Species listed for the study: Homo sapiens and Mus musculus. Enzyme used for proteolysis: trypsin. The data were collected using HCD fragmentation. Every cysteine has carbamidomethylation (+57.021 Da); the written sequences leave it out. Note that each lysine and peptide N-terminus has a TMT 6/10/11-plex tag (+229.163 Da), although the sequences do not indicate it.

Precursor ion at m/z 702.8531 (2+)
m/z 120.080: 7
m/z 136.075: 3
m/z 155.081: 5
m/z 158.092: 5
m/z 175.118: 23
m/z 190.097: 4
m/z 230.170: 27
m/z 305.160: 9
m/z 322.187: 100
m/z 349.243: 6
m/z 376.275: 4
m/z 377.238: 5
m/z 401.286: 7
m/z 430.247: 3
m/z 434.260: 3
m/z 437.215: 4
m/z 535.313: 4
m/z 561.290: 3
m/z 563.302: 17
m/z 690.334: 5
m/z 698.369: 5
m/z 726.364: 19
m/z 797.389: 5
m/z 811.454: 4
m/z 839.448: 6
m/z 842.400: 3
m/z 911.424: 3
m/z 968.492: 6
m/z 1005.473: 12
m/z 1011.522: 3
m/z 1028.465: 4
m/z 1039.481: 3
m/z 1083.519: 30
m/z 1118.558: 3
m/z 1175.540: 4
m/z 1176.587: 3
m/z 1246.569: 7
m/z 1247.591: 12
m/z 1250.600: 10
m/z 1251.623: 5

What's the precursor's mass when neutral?
The expression (m/z − 1.00728) × 2 evaluates to 1403.692 Da.

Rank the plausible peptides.
FGEYIEDFR (high, 99%)

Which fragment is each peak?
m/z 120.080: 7 immonium F
m/z 136.075: 3 immonium Y
m/z 155.081: 5 n/a
m/z 158.092: 5 y1-NH3
m/z 175.118: 23 y1
m/z 190.097: 4 n/a
m/z 230.170: 27 whole tag
m/z 305.160: 9 y2-NH3
m/z 322.187: 100 y2
m/z 349.243: 6 a1
m/z 376.275: 4 n/a
m/z 377.238: 5 b1
m/z 401.286: 7 n/a
m/z 430.247: 3 n/a
m/z 434.260: 3 b2
m/z 437.215: 4 y3
m/z 535.313: 4 n/a
m/z 561.290: 3 n/a
m/z 563.302: 17 b3
m/z 690.334: 5 n/a
m/z 698.369: 5 a4
m/z 726.364: 19 b4
m/z 797.389: 5 n/a
m/z 811.454: 4 a5
m/z 839.448: 6 b5
m/z 842.400: 3 y6
m/z 911.424: 3 n/a
m/z 968.492: 6 b6
m/z 1005.473: 12 n/a
m/z 1011.522: 3 n/a
m/z 1028.465: 4 y8
m/z 1039.481: 3 n/a
m/z 1083.519: 30 b7
m/z 1118.558: 3 n/a
m/z 1175.540: 4 n/a
m/z 1176.587: 3 n/a
m/z 1246.569: 7 n/a
m/z 1247.591: 12 n/a
m/z 1250.600: 10 n/a
m/z 1251.623: 5 n/a